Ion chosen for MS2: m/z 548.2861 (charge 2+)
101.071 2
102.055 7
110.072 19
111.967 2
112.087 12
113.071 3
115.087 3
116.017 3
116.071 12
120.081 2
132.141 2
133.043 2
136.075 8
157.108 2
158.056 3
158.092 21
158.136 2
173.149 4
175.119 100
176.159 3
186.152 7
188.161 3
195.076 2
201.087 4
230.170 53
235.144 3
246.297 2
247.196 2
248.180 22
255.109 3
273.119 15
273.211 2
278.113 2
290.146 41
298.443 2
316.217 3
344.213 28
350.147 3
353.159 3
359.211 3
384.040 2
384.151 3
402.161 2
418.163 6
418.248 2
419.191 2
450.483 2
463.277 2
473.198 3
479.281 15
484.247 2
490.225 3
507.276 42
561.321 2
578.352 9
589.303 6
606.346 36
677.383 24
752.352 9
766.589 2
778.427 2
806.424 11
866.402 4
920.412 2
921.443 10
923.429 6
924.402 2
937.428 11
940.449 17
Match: [TMT6plex]-NYVAEDR
Conf.: secure, 99%
Not ruled out: nothing close
Molecular formula: C44[13C]4H75N12[15N]O16; Theoretical neutral mass: 1094.5559 Da; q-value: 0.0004; Source protein: Tyrosine-protein kinase FRK (FRK, P42685); Neutral mass: 1094.558 Da
Fragment matches:
- Imm-E, 102.06
- Imm-R-NH3, 112.09
- Imm-Y, 136.08
- y1-H2O, 157.11
- y1-NH3, 158.09
- y1, 175.12
- int AE, 201.09
- cleaved tag, 230.17
- y2-NH3, 273.12
- y2, 290.15
- a1, 316.22
- b1, 344.21
- y3-NH3, 402.16
- y3, 419.19
- y4-NH3, 473.20
- a2, 479.28
- y4, 490.23
- b2, 507.28
- a3, 578.35
- b3, 606.35
- b4, 677.38
- y6, 752.35
- a5, 778.43
- b5, 806.42
- b6, 921.44

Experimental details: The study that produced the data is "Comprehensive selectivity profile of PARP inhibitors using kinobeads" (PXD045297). Organism of origin: Homo sapiens. Recorded for this sample: material: lysate mix of HEK293, K-562, HepG2 cells and placenta; method: kinobeads pull-down, TMT labelled. The proteins underwent trypsin digestion.